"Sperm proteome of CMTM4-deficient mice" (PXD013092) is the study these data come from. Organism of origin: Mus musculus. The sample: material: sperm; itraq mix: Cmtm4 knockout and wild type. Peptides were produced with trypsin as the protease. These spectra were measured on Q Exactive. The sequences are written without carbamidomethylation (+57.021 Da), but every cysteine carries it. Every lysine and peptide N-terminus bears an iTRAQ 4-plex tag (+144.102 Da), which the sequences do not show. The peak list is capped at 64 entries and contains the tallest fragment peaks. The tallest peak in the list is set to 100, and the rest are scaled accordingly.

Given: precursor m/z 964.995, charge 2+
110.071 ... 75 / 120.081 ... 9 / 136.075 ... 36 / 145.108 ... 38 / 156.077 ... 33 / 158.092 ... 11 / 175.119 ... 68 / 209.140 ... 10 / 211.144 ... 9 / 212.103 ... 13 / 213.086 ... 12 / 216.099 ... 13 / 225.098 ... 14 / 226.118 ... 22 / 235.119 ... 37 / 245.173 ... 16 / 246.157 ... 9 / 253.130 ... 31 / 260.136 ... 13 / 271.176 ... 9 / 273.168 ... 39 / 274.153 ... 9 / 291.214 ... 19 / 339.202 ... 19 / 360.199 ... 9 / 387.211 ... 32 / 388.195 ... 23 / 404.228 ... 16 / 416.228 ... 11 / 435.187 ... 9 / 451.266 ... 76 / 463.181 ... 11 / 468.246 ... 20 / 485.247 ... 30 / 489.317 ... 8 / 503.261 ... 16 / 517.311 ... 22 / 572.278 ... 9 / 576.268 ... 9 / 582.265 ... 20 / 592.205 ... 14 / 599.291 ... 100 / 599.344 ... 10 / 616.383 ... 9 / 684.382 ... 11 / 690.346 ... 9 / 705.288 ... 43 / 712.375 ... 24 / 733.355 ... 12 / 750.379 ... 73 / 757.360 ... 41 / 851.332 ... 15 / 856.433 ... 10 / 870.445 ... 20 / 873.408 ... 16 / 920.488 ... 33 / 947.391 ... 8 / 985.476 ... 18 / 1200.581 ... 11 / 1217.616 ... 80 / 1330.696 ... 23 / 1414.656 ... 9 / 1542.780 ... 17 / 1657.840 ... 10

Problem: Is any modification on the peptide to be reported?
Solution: The answer is no.

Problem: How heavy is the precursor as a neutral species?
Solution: 1927.975 Da [(m/z − 1.00728) × 2].

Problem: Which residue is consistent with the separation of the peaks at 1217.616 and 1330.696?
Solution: With a residue mass of 113.084, leucine or isoleucine (L/I) matches the gap of 113.080.

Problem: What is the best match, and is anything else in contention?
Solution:
#1 QNPDIPQLEPSDYLR	99%

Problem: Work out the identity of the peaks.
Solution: 599.291 b_4, 1217.616 y_10, 451.266 y_3, 750.379 y_6, 175.119 y_1, 273.168 b_1, 145.108 cleaved tag, 136.075 Imm-Y, 387.211 b_2, 712.375 b_5, 1330.696 y_11, 226.118 internal PQ, 582.265 b_4-NH3, 468.246 internal PQLE, 339.202 internal IPQ, 1542.780 y_13, 245.173 a_1, 212.103 internal NP, 733.355 y_6-NH3, 213.086 internal PD, 684.382 a_5, 1200.581 y_10-NH3, 463.181 internal PSDY, 158.092 y_1-NH3, 271.176 y_2-NH3, 211.144 internal IP, 576.268 internal PSDYL

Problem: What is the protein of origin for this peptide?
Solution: Peroxisomal bifunctional enzyme (Ehhadh, Q9DBM2), residues 680 to 694.